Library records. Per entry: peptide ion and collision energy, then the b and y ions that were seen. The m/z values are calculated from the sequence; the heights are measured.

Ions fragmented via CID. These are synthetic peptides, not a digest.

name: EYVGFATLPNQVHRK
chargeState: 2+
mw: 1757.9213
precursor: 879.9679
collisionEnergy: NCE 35
peak_list:
  293.113: 9  # b_2+
  303.214: 9  # y_2+
  392.182: 4  # b_3+
  440.273: 40  # y_3+
  449.203: 5  # b_4+
  496.293: 3  # y_8++
  539.341: 19  # y_4+
  546.817: 8  # y_9++
  582.336: 17  # y_10++
  596.271: 10  # b_5+
  655.870: 15  # y_11++
  667.309: 26  # b_6+
  667.400: 26  # y_5+
  684.381: 79  # y_12++
  728.865: 4  # b_13++
  733.915: 98  # y_13++
  768.356: 16  # b_7+
  781.443: 17  # y_6+
  806.915: 87  # b_14++
  881.440: 1  # b_8+
  978.493: 3  # b_9+
  991.580: 77  # y_8+
  1092.536: 100  # b_10+
  1092.627: 100  # y_9+
  1163.664: 97  # y_10+
  1220.595: 4  # b_11+
  1310.733: 15  # y_11+
  1319.663: 6  # b_12+
  1367.754: 28  # y_12+
  1456.722: 18  # b_13+
  1466.823: 6  # y_13+
  1612.823: 7  # b_14+
  1629.886: 1  # y_14+

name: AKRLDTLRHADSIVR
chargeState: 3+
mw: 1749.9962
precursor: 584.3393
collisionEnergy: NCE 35
peak_list:
  175.119: 5  # y_1+
  194.139: 1  # y_3++
  200.139: 1  # b_2+
  235.166: 1  # b_4++
  274.187: 1  # y_2+
  295.169: 1  # y_5++
  343.203: 1  # b_6++
  356.240: 4  # b_3+
  387.271: 1  # y_3+
  399.217: 8  # y_7++
  399.745: 8  # b_7++
  469.325: 12  # b_4+
  474.303: 61  # y_4+
  477.267: 1  # y_8++
  477.796: 22  # b_8++
  533.809: 2  # y_9++
  546.325: 3  # b_9++
  584.333: 1  # y_10++
  584.352: 1  # b_5+
  589.330: 4  # y_5+
  639.357: 100  # b_11++
  641.847: 5  # y_11++
  660.367: 10  # y_6+
  682.873: 3  # b_12++
  685.399: 1  # b_6+
  698.389: 14  # y_12++
  739.415: 21  # b_13++
  776.439: 4  # y_13++
  788.950: 31  # b_14++
  797.426: 25  # y_7+
  798.483: 15  # b_7+
  840.487: 1  # y_14++
  953.528: 1  # y_8+
  954.584: 1  # b_8+
  1277.707: 1  # b_11+
  1395.770: 1  # y_12+

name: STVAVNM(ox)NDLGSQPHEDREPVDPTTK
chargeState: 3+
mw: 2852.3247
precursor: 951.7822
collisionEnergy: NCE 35
peak_list:
  288.155: 1  # b_3+
  349.208: 1  # y_3+
  359.193: 6  # b_4+
  379.208: 1  # y_7++
  446.261: 39  # y_4+
  458.261: 3  # b_5+
  521.780: 2  # y_9++
  561.288: 2  # y_5+
  572.304: 1  # b_6+
  579.293: 1  # y_10++
  643.815: 3  # y_11++
  660.356: 1  # y_6+
  712.344: 2  # y_12++
  719.339: 1  # b_7+
  757.409: 4  # y_7+
  760.871: 30  # y_13++
  784.362: 1  # b_15++
  824.900: 3  # y_14++
  848.883: 1  # b_16++
  868.416: 6  # y_15++
  886.452: 1  # y_8+
  896.927: 21  # y_16++
  984.447: 1  # b_18++
  1042.553: 2  # y_9+
  1048.969: 5  # b_19++
  1061.493: 8  # b_10+
  1068.004: 15  # y_19++
  1118.515: 1  # b_11+
  1141.521: 11  # y_20++
  1147.029: 3  # b_21++
  1157.580: 3  # y_10+
  1198.543: 69  # y_21++
  1204.543: 100  # b_22++
  1205.547: 11  # b_12+
  1283.596: 20  # y_23++
  1303.593: 1  # b_24++
  1333.605: 8  # b_13+
  1430.658: 1  # b_14+
  1520.734: 1  # y_13+
  1567.717: 2  # b_15+
  1696.760: 1  # b_16+
  1811.786: 1  # b_17+
  1905.930: 1  # y_17+

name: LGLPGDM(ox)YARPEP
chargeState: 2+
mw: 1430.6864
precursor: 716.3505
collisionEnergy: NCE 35
peak_list:
  245.113: 1  # y_2+
  284.197: 1  # b_3+
  342.166: 3  # y_3+
  381.250: 1  # b_4+
  438.271: 1  # b_5+
  440.205: 1  # y_7++
  497.719: 1  # y_8++
  498.267: 4  # y_4+
  526.229: 1  # y_9++
  545.771: 1  # b_10++
  553.298: 2  # b_6+
  569.304: 3  # y_5+
  574.756: 100  # y_10++
  594.298: 2  # b_11++
  631.298: 12  # y_11++
  658.819: 19  # b_12++
  659.808: 4  # y_12++
  700.333: 2  # b_7+
  732.367: 2  # y_6+
  863.397: 1  # b_8+
  879.403: 3  # y_7+
  934.434: 3  # b_9+
  994.430: 1  # y_8+
  1051.451: 2  # y_9+
  1090.535: 6  # b_10+
  1148.504: 6  # y_10+
  1187.588: 1  # b_11+
  1261.588: 1  # y_11+
  1316.630: 1  # b_12+

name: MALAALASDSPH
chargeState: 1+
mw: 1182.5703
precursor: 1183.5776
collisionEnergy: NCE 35
peak_list:
  340.162: 3  # y_3+
  387.206: 8  # b_4+
  455.188: 23  # y_4+
  458.243: 24  # b_5+
  542.221: 56  # y_5+
  571.327: 52  # b_6+
  613.258: 76  # y_6+
  642.364: 74  # b_7+
  726.342: 57  # y_7+
  729.396: 39  # b_8+
  797.379: 44  # y_8+
  844.423: 33  # b_9+
  868.416: 44  # y_9+
  931.455: 100  # b_10+
  981.500: 39  # y_10+
  1028.508: 30  # b_11+
  1052.537: 9  # y_11+

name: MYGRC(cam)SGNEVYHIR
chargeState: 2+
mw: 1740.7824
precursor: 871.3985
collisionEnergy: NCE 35
peak_list:
  288.203: 9  # y_2+
  295.111: 4  # b_2+
  352.133: 3  # b_3+
  425.262: 29  # y_3+
  508.234: 34  # b_4+
  528.205: 9  # b_9++
  577.740: 5  # b_10++
  588.325: 43  # y_4+
  617.785: 2  # y_10++
  659.271: 8  # b_11++
  668.264: 10  # b_5+
  687.394: 100  # y_5+
  695.836: 6  # y_11++
  724.347: 31  # y_12++
  727.801: 65  # b_12++
  755.296: 13  # b_6+
  784.343: 42  # b_13++
  805.878: 13  # y_13++
  812.318: 7  # b_7+
  816.436: 20  # y_6+
  926.361: 17  # b_8+
  930.479: 9  # y_7+
  987.501: 38  # y_8+
  1055.403: 78  # b_9+
  1074.533: 41  # y_9+
  1154.472: 38  # b_10+
  1234.563: 66  # y_10+
  1317.535: 79  # b_11+
  1390.664: 1  # y_11+
  1454.594: 27  # b_12+
  1567.678: 53  # b_13+

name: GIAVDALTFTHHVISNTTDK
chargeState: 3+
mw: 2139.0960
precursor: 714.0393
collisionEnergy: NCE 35
peak_list:
  242.150: 12  # b_3+
  262.140: 1  # y_2+
  333.159: 1  # y_6++
  341.218: 6  # b_4+
  363.187: 1  # y_3+
  389.701: 1  # y_7++
  439.235: 1  # y_8++
  456.245: 3  # b_5+
  464.235: 1  # y_4+
  507.764: 5  # y_9++
  527.282: 5  # b_6+
  576.294: 9  # y_10++
  578.278: 2  # y_5+
  626.818: 9  # y_11++
  632.328: 8  # b_12++
  640.366: 6  # b_7+
  665.310: 9  # y_6+
  681.862: 23  # b_13++
  700.352: 14  # y_12++
  738.404: 4  # b_14++
  741.414: 5  # b_8+
  750.876: 56  # y_13++
  778.394: 20  # y_7+
  781.920: 2  # b_15++
  807.418: 50  # y_14++
  838.941: 1  # b_16++
  877.463: 8  # y_8+
  888.483: 2  # b_9+
  889.465: 1  # b_17++
  939.989: 1  # b_18++
  949.984: 100  # y_17++
  989.530: 1  # b_10+
  1014.521: 5  # y_9+
  1126.589: 1  # b_11+
  1151.580: 1  # y_10+
  1252.628: 1  # y_11+
  1263.648: 1  # b_12+
  1362.716: 1  # b_13+
  1399.696: 1  # y_12+
  1500.744: 1  # y_13+

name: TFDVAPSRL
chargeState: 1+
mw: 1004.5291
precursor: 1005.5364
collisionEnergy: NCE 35
peak_list:
  288.203: 1  # y_2+
  364.150: 1  # b_3+
  375.235: 1  # y_3+
  463.219: 1  # b_4+
  472.288: 4  # y_4+
  534.256: 1  # b_5+
  543.325: 5  # y_5+
  631.309: 1  # b_6+
  642.393: 100  # y_6+
  718.341: 1  # b_7+
  757.420: 5  # y_7+
  874.442: 9  # b_8+
  904.489: 1  # y_8+

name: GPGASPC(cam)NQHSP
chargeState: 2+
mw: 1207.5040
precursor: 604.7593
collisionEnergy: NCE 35
peak_list:
  203.103: 1  # y_2+
  283.140: 15  # b_4+
  340.162: 5  # y_3+
  370.172: 25  # b_5+
  463.693: 10  # y_8++
  468.220: 14  # y_4+
  499.211: 6  # y_9++
  503.712: 15  # b_10++
  527.722: 9  # y_10++
  547.228: 100  # b_11++
  576.249: 13  # y_11++
  582.263: 45  # y_5+
  742.294: 7  # y_6+
  839.346: 42  # y_7+
  926.378: 11  # y_8+
  997.416: 5  # y_9+
  1006.416: 6  # b_10+
  1054.437: 6  # y_10+